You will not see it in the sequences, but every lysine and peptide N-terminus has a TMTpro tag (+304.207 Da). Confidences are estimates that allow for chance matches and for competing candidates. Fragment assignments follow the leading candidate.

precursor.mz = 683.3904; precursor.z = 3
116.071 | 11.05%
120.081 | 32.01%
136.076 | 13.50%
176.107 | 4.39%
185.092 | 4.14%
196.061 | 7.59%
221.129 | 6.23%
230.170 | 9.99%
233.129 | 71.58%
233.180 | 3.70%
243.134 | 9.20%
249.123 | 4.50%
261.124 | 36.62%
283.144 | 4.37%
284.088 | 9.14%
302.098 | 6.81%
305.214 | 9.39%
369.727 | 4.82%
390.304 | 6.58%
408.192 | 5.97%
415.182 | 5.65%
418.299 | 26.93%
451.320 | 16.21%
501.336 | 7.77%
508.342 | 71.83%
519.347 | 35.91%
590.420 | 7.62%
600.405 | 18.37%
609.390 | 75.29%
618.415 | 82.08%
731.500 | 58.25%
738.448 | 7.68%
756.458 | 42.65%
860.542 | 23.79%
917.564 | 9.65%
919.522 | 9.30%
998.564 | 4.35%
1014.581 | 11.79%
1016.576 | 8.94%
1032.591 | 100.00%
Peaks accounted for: {"y1 +K": 451.320, "y2 +G": 508.342, "y3 +T": 609.390, "y4 +F": 756.458, "y5 +Y": 919.522, "y6 +P": 1016.576, "b1 +L": 418.299, "b2 +T": 519.347, "b3 +V": 618.415, "b4 +L": 731.500, "b5 +E": 860.542, "b6 +G": 917.564, "b7 +D": 1032.591, "y4-H2O": 738.448, "y4-H2O++": 369.727, "y6-H2O": 998.564, "b2-H2O": 501.336, "b3-H2O": 600.405, "b7-H2O": 1014.581, "a1": 390.304, "a3": 590.420, "internal FT-CO": 221.129, "internal PY-CO": 233.129, "internal LE": 243.134, "internal FT": 249.123, "internal PY": 261.124, "internal EGD-H2O": 284.088, "internal EGD": 302.098, "internal PYF": 408.192, "internal LEGD": 415.182, "immonium F": 120.081, "immonium Y": 136.076, "cleaved tag": 305.214}
Call: LTVLEGDPYFTGK
Est. probability: 99%
Modified residues: only the fixed ones | Precursor mass error: +0.3 ppm | Source protein: Titin (TTN, Q8WZ42) | Location: 12938-12950 | Protein's organism: Homo sapiens | Order not shown by the fragments: none

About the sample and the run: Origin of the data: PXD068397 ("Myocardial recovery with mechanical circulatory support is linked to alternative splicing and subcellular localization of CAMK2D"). The material is from Homo sapiens. The proteins had been digested by trypsin. Measured on Q Exactive HF-X. The peak lists were processed by MaxQuant, which moves fragments of known charge to their 1+ m/z.